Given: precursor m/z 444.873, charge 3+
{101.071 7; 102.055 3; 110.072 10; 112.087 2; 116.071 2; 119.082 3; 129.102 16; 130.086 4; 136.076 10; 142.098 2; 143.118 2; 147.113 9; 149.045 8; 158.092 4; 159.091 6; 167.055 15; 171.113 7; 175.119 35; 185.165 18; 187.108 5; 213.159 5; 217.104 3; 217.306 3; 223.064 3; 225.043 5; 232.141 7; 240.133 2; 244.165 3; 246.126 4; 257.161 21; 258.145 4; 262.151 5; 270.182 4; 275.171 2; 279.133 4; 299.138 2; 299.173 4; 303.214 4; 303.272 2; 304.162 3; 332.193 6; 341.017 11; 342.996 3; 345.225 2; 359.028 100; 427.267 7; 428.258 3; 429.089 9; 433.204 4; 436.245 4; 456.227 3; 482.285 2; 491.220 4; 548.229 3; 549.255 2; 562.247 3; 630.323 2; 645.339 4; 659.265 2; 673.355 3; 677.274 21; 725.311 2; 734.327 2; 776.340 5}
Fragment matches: 175.119 y1 +R, 262.151 y2 +S, 491.220 y4 +ND, 734.327 y6 +GW, 158.092 y1-NH3, 101.071 immonium Q, 102.055 immonium E, 112.087 immonium R-NH3, 159.091 immonium W
Match: RGEQQGWNDSR (prob. 90%)
Cleavages seen: 4 of 10; Protein: Intracellular hyaluronan-binding protein 4 (HABP4, Q5JVS0); Protein positions: 124-134; Taxon: Homo sapiens; Measured neutral mass: 1331.597 Da; Residues the ladder does not order: R1-Q5, G6-W7, N8-D9
Likely co-fragmented peptide: LVEDEER (2+), giving 213.159 b2, 304.162 y2, 433.204 y3, 548.229 y4, 677.274 y5, 776.340 y6

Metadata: The sample originates from Homo sapiens. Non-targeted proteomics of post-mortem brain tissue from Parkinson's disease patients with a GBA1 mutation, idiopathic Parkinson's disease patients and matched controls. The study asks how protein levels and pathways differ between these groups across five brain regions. Sample conditions: material: brain tissue; clinical group: idiopathic Parkinson's disease. Enzyme: trypsin. Mass spectrometer Q Exactive HF, fragmentation HCD.